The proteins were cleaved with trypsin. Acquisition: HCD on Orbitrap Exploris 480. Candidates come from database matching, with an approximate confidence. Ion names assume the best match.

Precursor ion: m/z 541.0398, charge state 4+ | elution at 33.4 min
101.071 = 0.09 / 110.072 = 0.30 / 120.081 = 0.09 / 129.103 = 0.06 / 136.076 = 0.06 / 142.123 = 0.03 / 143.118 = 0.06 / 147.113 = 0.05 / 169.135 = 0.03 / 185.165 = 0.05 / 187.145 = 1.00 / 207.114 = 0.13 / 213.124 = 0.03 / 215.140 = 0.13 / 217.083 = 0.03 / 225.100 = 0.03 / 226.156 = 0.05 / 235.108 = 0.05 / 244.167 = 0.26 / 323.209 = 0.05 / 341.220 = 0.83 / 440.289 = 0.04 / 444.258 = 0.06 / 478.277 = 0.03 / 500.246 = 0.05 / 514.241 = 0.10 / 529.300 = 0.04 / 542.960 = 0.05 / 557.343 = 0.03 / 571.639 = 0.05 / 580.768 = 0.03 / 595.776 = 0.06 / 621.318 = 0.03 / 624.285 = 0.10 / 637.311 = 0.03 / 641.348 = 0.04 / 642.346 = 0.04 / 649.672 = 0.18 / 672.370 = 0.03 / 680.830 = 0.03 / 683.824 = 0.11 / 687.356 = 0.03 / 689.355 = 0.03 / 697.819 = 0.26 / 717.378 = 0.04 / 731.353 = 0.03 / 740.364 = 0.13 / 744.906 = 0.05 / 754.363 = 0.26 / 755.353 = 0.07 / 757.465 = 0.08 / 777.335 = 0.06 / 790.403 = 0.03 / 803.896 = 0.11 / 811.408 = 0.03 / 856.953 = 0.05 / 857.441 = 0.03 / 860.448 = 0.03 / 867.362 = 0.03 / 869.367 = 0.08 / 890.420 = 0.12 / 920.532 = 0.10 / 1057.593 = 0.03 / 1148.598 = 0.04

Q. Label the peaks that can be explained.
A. 147.11 -> y(1) | 244.17 -> y(2) | 341.22 -> y(3) | 440.29 -> y(4) | 757.47 -> y(7) | 920.53 -> y(8) | 1057.59 -> y(9) | 529.30 -> y(9)²⁺ | 744.91 -> y(13)²⁺ | 856.95 -> y(15)²⁺ | 571.64 -> y(15)³⁺ | 649.67 -> y(17)³⁺ | 215.14 -> b(2) | 731.35 -> b(13)²⁺ | 129.10 -> y(1)-H2O | 226.16 -> y(2)-H2O | 323.21 -> y(3)-H2O | 187.15 -> a(2) | 207.11 -> int. SF-CO | 225.10 -> int. SH | 235.11 -> int. SF | 110.07 -> imm. H | 120.08 -> imm. F | 136.08 -> imm. Y

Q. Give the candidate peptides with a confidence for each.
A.
  TLSFSHGFNIHYGFIVPPK - very strong, 99%

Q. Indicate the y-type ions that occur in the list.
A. y1, y2, y3, y4, y7, y8, y9, y13, y15 and y17.

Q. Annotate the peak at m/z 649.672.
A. Assignment for m/z 649.672: y(17)³⁺, i.e. the last 17 residues (SFSHGFNIHYGFIVPPK), charge 3+.

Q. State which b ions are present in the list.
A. b2 and b13.

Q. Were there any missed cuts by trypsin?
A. The peptide contains none.